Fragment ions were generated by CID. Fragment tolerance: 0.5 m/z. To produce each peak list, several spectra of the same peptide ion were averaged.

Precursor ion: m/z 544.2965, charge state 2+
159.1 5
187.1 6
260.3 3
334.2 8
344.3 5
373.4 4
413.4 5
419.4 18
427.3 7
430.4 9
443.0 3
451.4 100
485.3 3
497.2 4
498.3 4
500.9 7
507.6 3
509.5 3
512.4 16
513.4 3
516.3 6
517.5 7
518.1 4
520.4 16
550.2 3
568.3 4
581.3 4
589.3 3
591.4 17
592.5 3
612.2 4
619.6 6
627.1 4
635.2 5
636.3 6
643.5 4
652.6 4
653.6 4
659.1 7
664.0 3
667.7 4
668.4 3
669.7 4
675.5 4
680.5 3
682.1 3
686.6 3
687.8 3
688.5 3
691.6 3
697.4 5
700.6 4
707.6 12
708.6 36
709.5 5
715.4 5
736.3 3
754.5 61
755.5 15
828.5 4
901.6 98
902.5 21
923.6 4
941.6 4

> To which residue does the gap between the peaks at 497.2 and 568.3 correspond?
Gap 71.1: alanine (A), residue mass 71.0.

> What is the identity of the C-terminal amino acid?
That is lysine (K).

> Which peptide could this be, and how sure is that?
SVM[+15.9949]YAFILK (almost certain)

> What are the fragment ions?
y2 = 260.3, y3 = 373.4, y4 = 520.4, y5 = 591.4, y6 = 754.5, y7 = 901.6, y7²⁺ = 451.4, b2 = 187.1, b3 = 334.2, b4 = 497.2, b5 = 568.3, b6 = 715.4, b7 = 828.5, b8 = 941.6, b5-H2O = 550.2, b6-H2O = 697.4, b8-H2O = 923.6, a2 = 159.1, y5 iso1 = 592.5, y6 iso1 = 755.5, y7 iso1 = 902.5

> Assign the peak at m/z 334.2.
m/z 334.2 corresponds to b3, i.e. the first 3 residues (SVM), charge 1+.

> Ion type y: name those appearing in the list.
y2, y3, y4, y5, y6 and y7.